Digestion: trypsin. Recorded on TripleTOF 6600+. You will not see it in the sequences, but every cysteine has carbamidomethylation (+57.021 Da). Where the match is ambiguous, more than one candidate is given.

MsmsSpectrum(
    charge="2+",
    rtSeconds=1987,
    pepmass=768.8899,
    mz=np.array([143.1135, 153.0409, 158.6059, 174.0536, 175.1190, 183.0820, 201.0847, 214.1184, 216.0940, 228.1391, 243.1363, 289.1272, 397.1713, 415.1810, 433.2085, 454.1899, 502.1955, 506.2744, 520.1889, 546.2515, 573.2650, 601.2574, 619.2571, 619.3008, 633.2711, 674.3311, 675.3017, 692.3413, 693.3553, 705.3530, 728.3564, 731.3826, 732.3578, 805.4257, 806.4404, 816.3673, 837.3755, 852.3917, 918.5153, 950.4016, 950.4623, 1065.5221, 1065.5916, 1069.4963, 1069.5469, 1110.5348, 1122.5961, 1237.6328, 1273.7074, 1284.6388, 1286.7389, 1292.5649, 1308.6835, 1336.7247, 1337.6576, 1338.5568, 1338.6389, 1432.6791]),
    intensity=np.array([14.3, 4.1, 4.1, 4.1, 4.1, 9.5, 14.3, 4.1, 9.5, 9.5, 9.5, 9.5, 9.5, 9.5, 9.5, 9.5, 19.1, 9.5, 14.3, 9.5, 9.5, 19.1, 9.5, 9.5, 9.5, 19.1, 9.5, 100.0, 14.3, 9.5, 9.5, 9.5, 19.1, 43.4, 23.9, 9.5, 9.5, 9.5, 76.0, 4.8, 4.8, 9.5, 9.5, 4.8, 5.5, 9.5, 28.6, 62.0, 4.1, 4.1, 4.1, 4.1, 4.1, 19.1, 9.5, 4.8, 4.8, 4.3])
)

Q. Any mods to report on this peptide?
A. None to report.

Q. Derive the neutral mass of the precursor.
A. The neutral mass is 1535.765 Da, from (m/z − 1.00728) × 2.

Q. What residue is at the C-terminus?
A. Arginine, R.

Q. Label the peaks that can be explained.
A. 692.34 -> y6; 918.52 -> y8; 1237.63 -> y11; 805.43 -> y7; 1122.60 -> y10; 601.26 -> b6-H2O; 674.33 -> y6-H2O; 732.36 -> b7; 201.08 -> b2; 289.13 -> y2-NH3; 397.17 -> b4-H2O; 415.18 -> b4; 433.21 -> internal DGFL; 454.19 -> b5-H2O; 506.27 -> y4; 675.30 -> y6-NH3; 1065.59 -> y9; 175.12 -> y1

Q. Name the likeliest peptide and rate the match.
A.
  EAVDGFLIGESLMR	confident

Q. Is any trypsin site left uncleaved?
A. None.

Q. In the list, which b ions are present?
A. b2, b4 and b7.

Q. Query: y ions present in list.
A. y1, y4, y6, y7, y8, y9, y10 and y11.

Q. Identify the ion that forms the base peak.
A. m/z: 692.3413 | Ion: y6 | Description: the last 6 residues (GESLMR), charge 1+